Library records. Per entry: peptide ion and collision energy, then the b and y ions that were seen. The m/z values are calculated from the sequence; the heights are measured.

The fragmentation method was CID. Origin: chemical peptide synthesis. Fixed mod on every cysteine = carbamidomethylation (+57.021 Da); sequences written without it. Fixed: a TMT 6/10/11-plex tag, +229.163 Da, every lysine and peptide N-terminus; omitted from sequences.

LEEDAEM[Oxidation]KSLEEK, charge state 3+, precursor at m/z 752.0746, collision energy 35
343.254: 10 = b1 | 376.276: 33 = y1 | 472.297: 17 = b2 | 505.318: 19 = y2 |
596.371: 11 = y6^2 | 601.339: 9 = b3 | 634.361: 20 = y3 | 669.889: 26 = y7^2 |
710.873: 28 = b8^2 | 716.366: 100 = b4 | 734.410: 38 = y8^2 | 747.445: 13 = y4 |
769.929: 76 = y9^2 | 787.404: 9 = b5 | 810.931: 13 = b10^2 | 827.442: 11 = y10^2 |
834.477: 18 = y5 | 875.453: 27 = b11^2 | 891.963: 18 = y11^2 | 916.446: 25 = b6 |
939.974: 28 = b12^2 | 956.485: 20 = y12^2 | 1063.482: 4 = b7 | 1420.739: 1 = b8

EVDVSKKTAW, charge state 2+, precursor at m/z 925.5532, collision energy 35
359.213: 16 = b1 | 458.281: 12 = b2 | 546.352: 4 = y5^2 | 558.837: 3 = b6^2 |
573.308: 72 = b3 | 589.869: 5 = y6^2 | 639.403: 66 = y7^2 | 672.377: 12 = b4 |
696.916: 10 = y8^2 | 734.440: 15 = y4 | 737.466: 41 = b7^2 | 746.450: 43 = y9^2 |
759.409: 5 = b5 | 787.990: 60 = b8^2 | 823.508: 100 = b9^2 | 1091.698: 10 = y5 |
1116.667: 6 = b6 | 1178.730: 25 = y6 | 1277.798: 58 = y7 | 1392.825: 16 = y8 |
1473.924: 1 = b7 | 1491.894: 14 = y9

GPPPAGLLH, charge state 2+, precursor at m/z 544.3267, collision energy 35
156.077: 8 = y1 | 269.161: 10 = y2 | 287.192: 2 = b1 | 382.245: 1 = y3 |
384.244: 1 = b2 | 439.266: 3 = y4 | 649.387: 6 = b5 | 706.409: 26 = b6 |
801.462: 4 = y8 | 819.493: 44 = b7 | 932.577: 100 = b8

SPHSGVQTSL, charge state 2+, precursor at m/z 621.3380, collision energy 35
317.202: 4 = b1 | 320.182: 3 = y3 | 348.187: 5 = b5^2 | 397.722: 14 = b6^2 |
414.255: 2 = b2 | 448.240: 9 = y4 | 461.751: 40 = b7^2 | 512.275: 15 = b8^2 |
547.309: 61 = y5 | 551.314: 19 = b3 | 555.791: 100 = b9^2 | 604.330: 22 = y6 |
638.346: 7 = b4 | 691.362: 5 = y7 | 695.367: 4 = b5 | 794.436: 24 = b6 |
922.494: 6 = b7 | 925.474: 3 = y9 | 1023.542: 2 = b8

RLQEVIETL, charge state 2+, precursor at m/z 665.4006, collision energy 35
233.150: 4 = y2 | 378.732: 16 = b4^2 | 386.271: 2 = b1 | 428.266: 19 = b5^2 |
484.808: 25 = b6^2 | 499.355: 2 = b2 | 549.329: 100 = b7^2 | 599.853: 61 = b8^2 |
627.414: 3 = b3 | 756.457: 7 = b4 | 855.525: 14 = b5 | 968.609: 16 = b6 |
1097.652: 14 = b7 | 1198.699: 1 = b8

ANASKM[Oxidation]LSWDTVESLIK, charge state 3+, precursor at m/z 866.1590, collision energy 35
376.276: 50 = y1 | 489.360: 38 = y2 | 595.852: 12 = b7^2 | 602.444: 12 = y3 |
639.368: 12 = b8^2 | 689.476: 38 = y4 | 732.408: 12 = b9^2 | 789.921: 100 = b10^2 |
818.518: 50 = y5 | 833.950: 75 = y12^2 | 840.445: 50 = b11^2 | 889.979: 38 = b12^2 |
917.587: 12 = y6 | 954.500: 50 = b13^2 | 998.017: 25 = b14^2 | 1018.635: 50 = y7 |
1054.559: 38 = b15^2 | 1111.101: 38 = b16^2 | 1133.661: 12 = y8